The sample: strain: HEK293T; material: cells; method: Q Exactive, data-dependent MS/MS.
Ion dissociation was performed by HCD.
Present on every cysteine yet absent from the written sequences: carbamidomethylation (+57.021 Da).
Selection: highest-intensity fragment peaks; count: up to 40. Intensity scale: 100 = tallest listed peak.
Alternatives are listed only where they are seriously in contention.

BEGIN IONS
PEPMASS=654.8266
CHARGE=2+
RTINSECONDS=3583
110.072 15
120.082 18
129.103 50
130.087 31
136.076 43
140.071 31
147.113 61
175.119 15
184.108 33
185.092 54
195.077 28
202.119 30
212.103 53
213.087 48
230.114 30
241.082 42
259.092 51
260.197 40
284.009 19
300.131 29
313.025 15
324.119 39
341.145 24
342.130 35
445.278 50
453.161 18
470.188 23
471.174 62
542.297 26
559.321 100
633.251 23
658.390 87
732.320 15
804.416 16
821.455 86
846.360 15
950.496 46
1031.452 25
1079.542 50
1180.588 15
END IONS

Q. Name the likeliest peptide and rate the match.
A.
  QTEEYVNGQLK, firm, 99%

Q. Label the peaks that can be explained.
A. 147.11 y1 +K | 260.20 y2 +L | 445.28 y4 +GQ | 559.32 y5 +N | 658.39 y6 +V | 821.46 y7 +Y | 950.50 y8 +E | 1079.54 y9 +E | 1180.59 y10 +T | 230.11 b2 +QT | 129.10 y1-H2O | 130.09 y1-NH3 | 542.30 y5-NH3 | 212.10 b2-H2O | 213.09 b2-NH3 | 341.15 b3-H2O | 342.13 b3-NH3 | 470.19 b4-H2O | 471.17 b4-NH3 | 633.25 b5-H2O | 732.32 b6-H2O | 846.36 b7-H2O | 1031.45 b9-H2O | 202.12 a2 | 241.08 int EE-H2O | 259.09 int EE | 300.13 int NGQ | 136.08 Y immonium

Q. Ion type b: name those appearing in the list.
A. b2.

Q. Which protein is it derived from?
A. U6 snRNA-associated Sm-like protein LSm6 (LSM6, P62312), residues 47 to 57.

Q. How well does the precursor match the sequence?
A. The theoretical value, m/z 654.8251, yields a relative error of +2.2 ppm.